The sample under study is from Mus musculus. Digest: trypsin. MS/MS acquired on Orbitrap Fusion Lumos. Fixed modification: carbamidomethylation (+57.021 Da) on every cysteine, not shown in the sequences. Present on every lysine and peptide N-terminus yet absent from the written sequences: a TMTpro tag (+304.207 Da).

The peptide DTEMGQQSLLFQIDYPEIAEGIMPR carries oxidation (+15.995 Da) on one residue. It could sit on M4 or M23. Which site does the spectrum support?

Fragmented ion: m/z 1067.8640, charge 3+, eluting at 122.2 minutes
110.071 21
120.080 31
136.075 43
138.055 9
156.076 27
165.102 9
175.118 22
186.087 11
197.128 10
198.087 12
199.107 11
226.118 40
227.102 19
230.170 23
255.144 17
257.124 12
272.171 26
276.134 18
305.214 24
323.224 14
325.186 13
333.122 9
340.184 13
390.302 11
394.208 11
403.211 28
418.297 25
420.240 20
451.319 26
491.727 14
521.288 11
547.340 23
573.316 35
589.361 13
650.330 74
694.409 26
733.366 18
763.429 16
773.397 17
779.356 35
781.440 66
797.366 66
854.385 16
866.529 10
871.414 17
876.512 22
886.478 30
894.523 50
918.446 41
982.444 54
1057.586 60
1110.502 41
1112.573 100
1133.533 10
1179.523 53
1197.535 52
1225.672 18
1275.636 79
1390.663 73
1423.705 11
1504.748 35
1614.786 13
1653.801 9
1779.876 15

What is seen for b4+ at 797.366, y10+ at 1112.573 and y11+ at 1275.636 fits M4 and does not fit M23. Localized to M4: DTEM[Oxidation]GQQSLLFQIDYPEIAEGIMPR.

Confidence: almost certain
Peak assignments:
F immonium: 120.080
Y immonium: 136.075
y1+: 175.118
int. GQ: 186.087
int. PE-CO: 199.107
int. PE: 227.102
y2-NH3+: 255.144
int. QQ: 257.124
y2+: 272.171
int. FQ: 276.134
tag ion: 305.214
int. M[Oxidation]GQ: 333.122
int. PEI: 340.184
y3+: 403.211
b1+: 420.240
b2+: 521.288
y5+: 573.316
b3+: 650.330
b4-CH4SO+: 733.366
y7+: 773.397
b4-H2O+: 779.356
b4+: 797.366
b5+: 854.385
y8+: 886.478
b6-CH4SO+: 918.446
b6+: 982.444
b7+: 1110.502
y10+: 1112.573
b8-CH4SO+: 1133.533
b8-H2O+: 1179.523
b8+: 1197.535
y11+: 1275.636
y12+: 1390.663
b10+: 1423.705
y14-NH3+: 1614.786